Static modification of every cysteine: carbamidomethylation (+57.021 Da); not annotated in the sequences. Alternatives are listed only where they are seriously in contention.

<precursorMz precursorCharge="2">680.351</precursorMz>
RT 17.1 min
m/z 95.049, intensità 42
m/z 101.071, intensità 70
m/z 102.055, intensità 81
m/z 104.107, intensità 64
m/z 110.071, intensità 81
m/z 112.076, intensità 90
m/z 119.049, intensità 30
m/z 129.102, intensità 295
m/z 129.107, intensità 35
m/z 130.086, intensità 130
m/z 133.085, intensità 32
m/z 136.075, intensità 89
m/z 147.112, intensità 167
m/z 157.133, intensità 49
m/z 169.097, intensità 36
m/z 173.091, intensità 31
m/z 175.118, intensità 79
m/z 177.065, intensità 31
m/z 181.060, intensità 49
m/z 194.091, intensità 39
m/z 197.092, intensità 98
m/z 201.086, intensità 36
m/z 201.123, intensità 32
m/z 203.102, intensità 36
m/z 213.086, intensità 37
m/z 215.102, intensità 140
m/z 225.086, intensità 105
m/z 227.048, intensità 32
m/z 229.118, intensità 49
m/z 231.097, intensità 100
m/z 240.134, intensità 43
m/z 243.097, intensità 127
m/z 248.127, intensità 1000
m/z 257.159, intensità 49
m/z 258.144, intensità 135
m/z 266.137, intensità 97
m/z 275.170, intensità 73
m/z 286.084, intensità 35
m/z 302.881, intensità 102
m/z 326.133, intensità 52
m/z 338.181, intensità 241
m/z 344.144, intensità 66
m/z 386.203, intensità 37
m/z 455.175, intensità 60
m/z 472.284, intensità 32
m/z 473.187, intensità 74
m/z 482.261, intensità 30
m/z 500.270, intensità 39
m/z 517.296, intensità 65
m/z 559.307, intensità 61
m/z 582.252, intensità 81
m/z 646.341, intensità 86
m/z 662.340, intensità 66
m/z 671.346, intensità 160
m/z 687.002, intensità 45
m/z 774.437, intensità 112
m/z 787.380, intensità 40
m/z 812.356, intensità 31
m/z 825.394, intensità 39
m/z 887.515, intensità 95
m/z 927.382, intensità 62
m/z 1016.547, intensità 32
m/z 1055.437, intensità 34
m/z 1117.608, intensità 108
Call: [Acetyl]-AETELKELEQK
Confidence: probable
Could also be: none
Elemental formula: C58H98N14O23
Monoisotopic mass: 1358.6929 Da
Intensity explained: 43%
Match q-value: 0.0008
Species: Mus musculus
Observed mass: 1358.687 Da
Order taken from the database: A1-E2, L8-E9
Explained peaks:
m/z 95.049, intensità 42 "none"
m/z 101.071, intensità 70 "imm Q"
m/z 102.055, intensità 81 "imm E"
m/z 104.107, intensità 64 "none"
m/z 110.071, intensità 81 "none"
m/z 112.076, intensità 90 "none"
m/z 119.049, intensità 30 "none"
m/z 129.102, intensità 295 "y1-H2O"
m/z 129.107, intensità 35 "none"
m/z 130.086, intensità 130 "y1-NH3"
m/z 133.085, intensità 32 "none"
m/z 136.075, intensità 89 "none"
m/z 147.112, intensità 167 "y1"
m/z 157.133, intensità 49 "none"
m/z 169.097, intensità 36 "none"
m/z 173.091, intensità 31 "none"
m/z 175.118, intensità 79 "none"
m/z 177.065, intensità 31 "none"
m/z 181.060, intensità 49 "none"
m/z 194.091, intensità 39 "none"
m/z 197.092, intensità 98 "none"
m/z 201.086, intensità 36 "none"
m/z 201.123, intensità 32 "none"
m/z 203.102, intensità 36 "none"
m/z 213.086, intensità 37 "none"
m/z 215.102, intensità 140 "a2"
m/z 225.086, intensità 105 "b2-H2O"
m/z 227.048, intensità 32 "none"
m/z 229.118, intensità 49 "none"
m/z 231.097, intensità 100 "none"
m/z 240.134, intensità 43 "none"
m/z 243.097, intensità 127 "b2"
m/z 248.127, intensità 1000 "none"
m/z 257.159, intensità 49 "y2-H2O"
m/z 258.144, intensità 135 "y2-NH3"
m/z 266.137, intensità 97 "none"
m/z 275.170, intensità 73 "y2"
m/z 286.084, intensità 35 "none"
m/z 302.881, intensità 102 "none"
m/z 326.133, intensità 52 "b3-H2O"
m/z 338.181, intensità 241 "none"
m/z 344.144, intensità 66 "b3"
m/z 386.203, intensità 37 "y3-H2O"
m/z 455.175, intensità 60 "b4-H2O"
m/z 472.284, intensità 32 "none"
m/z 473.187, intensità 74 "b4"
m/z 482.261, intensità 30 "none"
m/z 500.270, intensità 39 "y4-NH3"
m/z 517.296, intensità 65 "y4"
m/z 559.307, intensità 61 "y9^2"
m/z 582.252, intensità 81 "none"
m/z 646.341, intensità 86 "y5"
m/z 662.340, intensità 66 "none"
m/z 671.346, intensità 160 "p-H2O^2"
m/z 687.002, intensità 45 "none"
m/z 774.437, intensità 112 "y6"
m/z 787.380, intensità 40 "none"
m/z 812.356, intensità 31 "none"
m/z 825.394, intensità 39 "b7-H2O"
m/z 887.515, intensità 95 "y7"
m/z 927.382, intensità 62 "none"
m/z 1016.547, intensità 32 "none"
m/z 1055.437, intensità 34 "none"
m/z 1117.608, intensità 108 "y9"

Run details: The sample comes from Mus musculus. Recorded for this sample: genotype: wild type; treatment: anti-MCCA antibody pull-down. The digest was prepared with trypsin. Run on Q Exactive, fragmented with HCD.